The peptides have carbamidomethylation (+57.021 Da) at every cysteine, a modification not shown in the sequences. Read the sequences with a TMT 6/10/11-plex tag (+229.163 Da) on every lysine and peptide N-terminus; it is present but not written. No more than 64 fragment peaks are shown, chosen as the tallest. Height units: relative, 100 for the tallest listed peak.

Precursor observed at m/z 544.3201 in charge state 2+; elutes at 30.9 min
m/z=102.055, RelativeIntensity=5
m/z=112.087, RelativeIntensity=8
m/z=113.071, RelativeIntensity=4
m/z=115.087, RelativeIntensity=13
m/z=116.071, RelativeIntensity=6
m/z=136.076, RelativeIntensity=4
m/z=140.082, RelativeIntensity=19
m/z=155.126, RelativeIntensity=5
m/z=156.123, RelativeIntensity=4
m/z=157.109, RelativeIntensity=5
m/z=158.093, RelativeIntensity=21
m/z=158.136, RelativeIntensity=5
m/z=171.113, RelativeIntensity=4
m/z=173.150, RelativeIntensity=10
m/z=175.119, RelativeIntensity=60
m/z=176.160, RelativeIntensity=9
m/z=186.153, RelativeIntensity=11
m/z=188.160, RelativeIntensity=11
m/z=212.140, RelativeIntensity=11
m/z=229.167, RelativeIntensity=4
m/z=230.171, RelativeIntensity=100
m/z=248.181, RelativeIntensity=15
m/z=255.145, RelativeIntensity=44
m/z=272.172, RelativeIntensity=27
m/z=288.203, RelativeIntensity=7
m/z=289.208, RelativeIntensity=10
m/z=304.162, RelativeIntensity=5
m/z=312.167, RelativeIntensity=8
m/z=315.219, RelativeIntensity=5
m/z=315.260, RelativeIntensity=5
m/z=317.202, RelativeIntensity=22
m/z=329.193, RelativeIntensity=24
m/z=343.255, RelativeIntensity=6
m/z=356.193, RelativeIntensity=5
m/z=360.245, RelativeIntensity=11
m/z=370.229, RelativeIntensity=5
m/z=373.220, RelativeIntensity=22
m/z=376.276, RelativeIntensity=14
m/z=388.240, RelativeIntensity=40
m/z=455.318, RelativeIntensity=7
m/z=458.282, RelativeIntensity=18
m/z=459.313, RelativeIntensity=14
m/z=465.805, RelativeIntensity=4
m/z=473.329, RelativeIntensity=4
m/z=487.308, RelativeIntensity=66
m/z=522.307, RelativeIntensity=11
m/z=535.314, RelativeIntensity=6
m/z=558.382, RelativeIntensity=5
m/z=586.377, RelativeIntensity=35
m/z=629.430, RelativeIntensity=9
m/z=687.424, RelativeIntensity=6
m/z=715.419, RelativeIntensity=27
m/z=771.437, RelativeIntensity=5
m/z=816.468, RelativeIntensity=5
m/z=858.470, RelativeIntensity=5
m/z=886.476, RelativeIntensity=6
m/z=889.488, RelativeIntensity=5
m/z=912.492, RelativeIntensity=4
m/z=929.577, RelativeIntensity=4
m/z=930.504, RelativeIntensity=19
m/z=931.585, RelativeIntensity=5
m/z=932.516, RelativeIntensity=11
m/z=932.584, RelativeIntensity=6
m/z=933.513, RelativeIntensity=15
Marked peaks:
- 102.055: Imm-E
- 112.087: Imm-R-NH3
- 157.109: y1-H2O
- 158.093: y1-NH3
- 171.113: AV internal
- 175.119: y1
- 230.171: tag ion
- 255.145: y2-NH3
- 272.172: y2
- 289.208: a1
- 317.202: b1
- 356.193: y3-NH3
- 360.245: a2
- 370.229: b2-H2O
- 373.220: y3
- 388.240: b2
- 459.313: a3
- 487.308: b3
- 535.314: parent-H2O^2+
- 558.382: a4
- 586.377: b4
- 687.424: a5
- 715.419: b5
- 771.437: y7
- 816.468: b6
Candidates, best first: {"SAVVETPR": 0.99}
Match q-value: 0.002 | Precursor neutral mass: 1086.626 Da | Cleavage: one end was not made by the enzyme | Residues the ladder does not order: none

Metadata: Species sampled: Emiliania huxleyi. enzyme=trypsin. The instrument was Q Exactive HF, and the fragmentation method was HCD.